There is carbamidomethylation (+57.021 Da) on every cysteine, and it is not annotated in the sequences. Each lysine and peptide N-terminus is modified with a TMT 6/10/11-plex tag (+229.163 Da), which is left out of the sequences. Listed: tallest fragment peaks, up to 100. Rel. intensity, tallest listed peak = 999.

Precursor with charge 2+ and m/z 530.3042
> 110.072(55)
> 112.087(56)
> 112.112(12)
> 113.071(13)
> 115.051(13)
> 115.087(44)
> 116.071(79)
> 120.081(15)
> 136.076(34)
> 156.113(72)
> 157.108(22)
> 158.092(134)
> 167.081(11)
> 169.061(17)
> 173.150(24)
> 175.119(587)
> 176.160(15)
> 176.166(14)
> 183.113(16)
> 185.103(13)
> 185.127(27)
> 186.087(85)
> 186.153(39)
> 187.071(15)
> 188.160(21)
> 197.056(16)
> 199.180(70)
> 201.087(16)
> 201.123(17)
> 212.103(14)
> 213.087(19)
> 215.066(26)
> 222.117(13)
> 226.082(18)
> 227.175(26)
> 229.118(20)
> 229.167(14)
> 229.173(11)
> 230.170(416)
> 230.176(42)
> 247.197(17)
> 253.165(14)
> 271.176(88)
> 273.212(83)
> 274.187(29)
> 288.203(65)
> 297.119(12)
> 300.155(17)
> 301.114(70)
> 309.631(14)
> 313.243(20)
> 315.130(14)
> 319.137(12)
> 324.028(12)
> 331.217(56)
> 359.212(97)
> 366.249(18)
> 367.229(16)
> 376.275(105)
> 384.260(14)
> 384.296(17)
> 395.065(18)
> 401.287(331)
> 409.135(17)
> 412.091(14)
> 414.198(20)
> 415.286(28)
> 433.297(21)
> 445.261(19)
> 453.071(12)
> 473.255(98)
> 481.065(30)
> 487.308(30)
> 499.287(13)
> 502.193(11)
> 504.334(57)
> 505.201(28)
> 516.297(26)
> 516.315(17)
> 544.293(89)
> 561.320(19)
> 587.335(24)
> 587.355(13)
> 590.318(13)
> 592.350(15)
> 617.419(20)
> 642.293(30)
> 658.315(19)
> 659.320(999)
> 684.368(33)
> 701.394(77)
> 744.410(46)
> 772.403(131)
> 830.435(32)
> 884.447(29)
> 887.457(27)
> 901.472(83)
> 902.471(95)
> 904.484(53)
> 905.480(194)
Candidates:
1. ENADIIR - 99%
Mods: only the fixed ones; Chemical formula: C42[13C]4H79N12[15N]O15; Calculated mass: 1058.5923 Da; Precursor error: +1.4 ppm; Matched intensity: 66%; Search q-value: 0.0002; Observed mass: 1058.594 Da; Order not fixed by the main ion series: none
Labelled peaks:
b4 659.320
y1 175.119
tag ion 230.170
y3 401.287
y1-NH3 158.092
b5 772.403
b2 473.255
b1 359.212
b3 544.293
y2-NH3 271.176
NA internal 186.087
y6 701.394
NAD internal 301.114
II-CO internal 199.180
y2 288.203
imm(R-NH3) 112.087
a1 331.217
a5 744.410
y6-NH3 684.368
b4-NH3 642.293
a3 516.297
II internal 227.175
y1-H2O 157.108
NADI internal 414.198
DI internal 229.118
a2 445.261
ADI internal 300.155
DI-CO internal 201.123
y4 516.315
AD internal 187.071
y3-NH3 384.260
y4-NH3 499.287
y5 587.355

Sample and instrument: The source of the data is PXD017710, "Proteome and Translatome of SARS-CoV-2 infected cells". Sample: Homo sapiens. The sample: run type: fraction series; material: cells; fraction: 1. The protein sample was treated with trypsin for digestion. Instrument = Q Exactive HF; fragmentation = HCD.